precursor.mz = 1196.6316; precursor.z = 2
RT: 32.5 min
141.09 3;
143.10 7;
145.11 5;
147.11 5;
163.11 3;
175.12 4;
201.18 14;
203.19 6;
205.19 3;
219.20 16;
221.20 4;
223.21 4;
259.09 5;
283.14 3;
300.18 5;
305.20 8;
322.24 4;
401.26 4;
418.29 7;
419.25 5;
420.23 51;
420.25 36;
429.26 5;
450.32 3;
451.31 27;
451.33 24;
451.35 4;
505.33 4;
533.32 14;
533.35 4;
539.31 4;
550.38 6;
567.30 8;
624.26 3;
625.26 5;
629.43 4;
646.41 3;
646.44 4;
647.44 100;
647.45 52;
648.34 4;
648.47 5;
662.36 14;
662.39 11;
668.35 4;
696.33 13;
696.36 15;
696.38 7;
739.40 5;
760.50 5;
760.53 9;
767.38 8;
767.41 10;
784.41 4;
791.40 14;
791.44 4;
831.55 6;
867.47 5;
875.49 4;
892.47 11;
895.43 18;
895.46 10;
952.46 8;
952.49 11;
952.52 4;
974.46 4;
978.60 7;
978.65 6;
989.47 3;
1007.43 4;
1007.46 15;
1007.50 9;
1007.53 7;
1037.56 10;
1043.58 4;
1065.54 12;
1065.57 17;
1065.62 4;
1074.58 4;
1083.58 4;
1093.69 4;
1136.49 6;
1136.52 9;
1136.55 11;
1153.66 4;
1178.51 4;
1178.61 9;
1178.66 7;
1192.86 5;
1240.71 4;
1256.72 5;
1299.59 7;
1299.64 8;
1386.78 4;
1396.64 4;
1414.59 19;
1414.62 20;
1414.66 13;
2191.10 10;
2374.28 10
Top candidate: [+304.2054]-DIEETDEYDFAIPVK[+304.2054] - 99%
PTMs: an iTRAQ 8-plex tag on the N-terminus and an iTRAQ 8-plex tag on K15
Molecular formula: C94[13C]14H166N22[15N]2O36
Matched intensity: 33%
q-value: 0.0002
Observed mass: 2391.249 Da
Residues whose order the peaks leave open: none
Annotation: 451.31 (y1) | 550.38 (y2) | 647.44 (y3) | 760.53 (y4) | 831.55 (y5) | 1256.72 (y8) | 420.23 (b1) | 533.32 (b2) | 662.36 (b3) | 791.40 (b4) | 892.47 (b5) | 1007.50 (b6) | 1136.52 (b7) | 1299.59 (b8) | 1414.62 (b9) | 629.43 (y3-H2O) | 989.47 (b6-H2O) | 505.33 (a2)

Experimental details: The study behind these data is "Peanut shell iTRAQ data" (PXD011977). The sample analysed here came from Arachis hypogaea. The sample: run type: fraction series; material: shell; extract: high-pH reversed-phase peptide fraction; itraq channels: mixed treatment conditions. Proteins were subjected to digestion with trypsin. Acquisition instrument: TripleTOF 5600.